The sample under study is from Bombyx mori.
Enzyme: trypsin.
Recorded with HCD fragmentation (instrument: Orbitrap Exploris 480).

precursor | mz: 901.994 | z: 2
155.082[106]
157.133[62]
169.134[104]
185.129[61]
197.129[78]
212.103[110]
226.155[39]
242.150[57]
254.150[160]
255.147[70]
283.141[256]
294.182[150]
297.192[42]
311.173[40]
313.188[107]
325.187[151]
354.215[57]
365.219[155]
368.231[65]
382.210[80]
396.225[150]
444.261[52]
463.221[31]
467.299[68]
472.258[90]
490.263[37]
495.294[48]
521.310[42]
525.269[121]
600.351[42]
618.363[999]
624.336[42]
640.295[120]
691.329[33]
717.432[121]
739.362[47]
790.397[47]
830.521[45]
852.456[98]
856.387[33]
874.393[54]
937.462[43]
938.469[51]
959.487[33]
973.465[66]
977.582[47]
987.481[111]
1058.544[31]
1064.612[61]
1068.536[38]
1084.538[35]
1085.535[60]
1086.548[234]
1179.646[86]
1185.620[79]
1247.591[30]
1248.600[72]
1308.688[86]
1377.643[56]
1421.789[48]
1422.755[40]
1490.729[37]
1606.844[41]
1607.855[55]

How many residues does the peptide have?
Length: 18 residues.

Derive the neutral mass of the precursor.
The calculation (m/z − 1.00728) × 2 returns 1801.973 Da.

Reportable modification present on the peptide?
The answer is no.

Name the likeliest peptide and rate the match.
VPGGALEDSFLVPGVAFK 90%

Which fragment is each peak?
  618.363 y6+
  283.141 internal PGGA
  1086.548 b11+
  254.150 b3+
  365.219 y3+
  325.187 internal PGVA
  294.182 y2+
  396.225 internal PGGAL
  525.269 internal PGGALE
  717.432 y7+
  212.103 internal PGG
  155.082 internal PG
  169.134 a2+
  852.456 y17++
  472.258 internal PGVAF
  1179.646 y11+
  1308.688 y12+
  382.210 b5+
  1185.620 b12+
  197.129 b2+
  467.299 a6+
  973.465 b10+
  157.133 internal AL-CO
  185.129 internal AL
  1064.612 y10+
  354.215 a5+
  242.150 internal GAL
  1607.855 y16+ 13C
  495.294 b6+
  977.582 y9+
  739.362 b8+
  830.521 y8+
  521.310 y5+
  624.336 b7+
  1606.844 y16+
  311.173 b4+
  226.155 a3+
  1068.536 b11-H2O+
  463.221 internal DSFL